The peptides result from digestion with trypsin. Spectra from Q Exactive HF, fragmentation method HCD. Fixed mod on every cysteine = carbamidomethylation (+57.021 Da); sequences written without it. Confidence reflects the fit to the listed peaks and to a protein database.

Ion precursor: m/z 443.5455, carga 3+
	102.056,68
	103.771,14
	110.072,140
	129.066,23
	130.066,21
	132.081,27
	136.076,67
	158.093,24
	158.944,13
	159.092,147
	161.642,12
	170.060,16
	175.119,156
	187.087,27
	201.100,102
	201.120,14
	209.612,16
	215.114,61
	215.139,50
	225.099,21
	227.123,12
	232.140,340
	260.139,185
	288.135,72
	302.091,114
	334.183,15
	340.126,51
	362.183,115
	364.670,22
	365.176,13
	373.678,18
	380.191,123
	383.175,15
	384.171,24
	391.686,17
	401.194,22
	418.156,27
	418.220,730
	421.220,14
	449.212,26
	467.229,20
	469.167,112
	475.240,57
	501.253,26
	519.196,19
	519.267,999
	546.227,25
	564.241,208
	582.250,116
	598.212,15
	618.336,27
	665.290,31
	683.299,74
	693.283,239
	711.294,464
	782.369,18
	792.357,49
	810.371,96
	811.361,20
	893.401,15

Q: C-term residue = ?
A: That is arginine (R).

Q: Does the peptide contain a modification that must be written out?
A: No, nothing to report.

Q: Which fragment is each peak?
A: 175.119 -> y1 +R, 232.140 -> y2 +G, 418.220 -> y3 +W, 209.612 -> y3++, 519.267 -> y4 +T, 260.139 -> y4++, 618.336 -> y5 +V, 380.191 -> b3 +EIH, 467.229 -> b4 +S, 582.250 -> b5 +D, 711.294 -> b6 +E, 810.371 -> b7 +V, 158.093 -> y1-NH3, 215.114 -> y2-NH3, 401.194 -> y3-NH3, 201.100 -> y3-NH3++, 501.253 -> y4-H2O, 362.183 -> b3-H2O, 449.212 -> b4-H2O, 564.241 -> b5-H2O, 693.283 -> b6-H2O, 792.357 -> b7-H2O, 893.401 -> b8-H2O, 102.056 -> a1, 215.139 -> a2, 683.299 -> a6, 782.369 -> a7, 225.099 -> internal HS, 288.135 -> internal TW, 340.126 -> internal HSD, 469.167 -> internal HSDE, 110.072 -> Imm-H, 159.092 -> Imm-W

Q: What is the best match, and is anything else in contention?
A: EIHSDEVTWGR [0.99]

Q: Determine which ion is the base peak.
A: The annotation at m/z 519.267 is y4, which stands for the last 4 residues (TWGR), charge 1+.

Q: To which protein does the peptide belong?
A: At4g25870 (At4g25870, Q9SVZ8), residues 149 to 159; number of other genes with the same peptide: 2.

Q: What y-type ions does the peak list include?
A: y1, y2, y3, y4 and y5.

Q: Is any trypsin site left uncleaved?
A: Missed sites: 0.